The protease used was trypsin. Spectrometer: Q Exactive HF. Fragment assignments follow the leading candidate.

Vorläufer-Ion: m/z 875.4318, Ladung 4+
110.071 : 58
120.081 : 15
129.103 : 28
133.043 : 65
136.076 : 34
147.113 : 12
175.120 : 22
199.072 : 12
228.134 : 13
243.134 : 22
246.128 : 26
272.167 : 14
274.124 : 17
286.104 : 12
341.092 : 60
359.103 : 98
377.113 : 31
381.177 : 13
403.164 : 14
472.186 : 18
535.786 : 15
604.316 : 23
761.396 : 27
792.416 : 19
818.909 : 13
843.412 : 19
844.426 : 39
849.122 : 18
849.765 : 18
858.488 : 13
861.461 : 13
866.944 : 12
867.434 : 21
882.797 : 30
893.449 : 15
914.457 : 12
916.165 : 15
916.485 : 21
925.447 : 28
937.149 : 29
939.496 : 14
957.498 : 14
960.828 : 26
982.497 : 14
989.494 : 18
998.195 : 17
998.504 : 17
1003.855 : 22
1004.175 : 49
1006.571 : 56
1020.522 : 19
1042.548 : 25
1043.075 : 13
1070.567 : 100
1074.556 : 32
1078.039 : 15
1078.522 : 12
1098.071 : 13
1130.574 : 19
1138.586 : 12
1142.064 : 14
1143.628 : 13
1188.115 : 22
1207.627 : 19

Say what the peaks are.
y1: 175.120
y7: 858.488
y9: 1070.567
y9^2+: 535.786
y10: 1207.627
y10^2+: 604.316
y16^2+: 925.447
y17^2+: 989.494
y19^2+: 1074.556
y20^2+: 1138.586
y21^2+: 1188.115
y21^3+: 792.416
y23^3+: 849.122
y24^3+: 882.797
y25^3+: 937.149
y26^3+: 960.828
y27^3+: 1003.855
b3: 377.113
y9-CH4SO: 1006.571
y10-CH4SO: 1143.628
y16-CH4SO^2+: 893.449
y17-CH4SO^2+: 957.498
y19-CH4SO^2+: 1042.548
b2-H2O: 199.072
b3-H2O: 359.103
b4-H2O: 472.186
int VQ: 228.134
int LE: 243.134
int C[Carbamidomethyl]L-CO: 246.128
int C[Carbamidomethyl]L: 274.124
int C[Carbamidomethyl]LE: 403.164
immonium H: 110.071
immonium C(cam): 133.043
immonium Y: 136.076

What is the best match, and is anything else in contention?
1. ESC[Carbamidomethyl]LEAYTGIVQGLKGDQENVHPDVM[Oxidation]LVQPR, 99%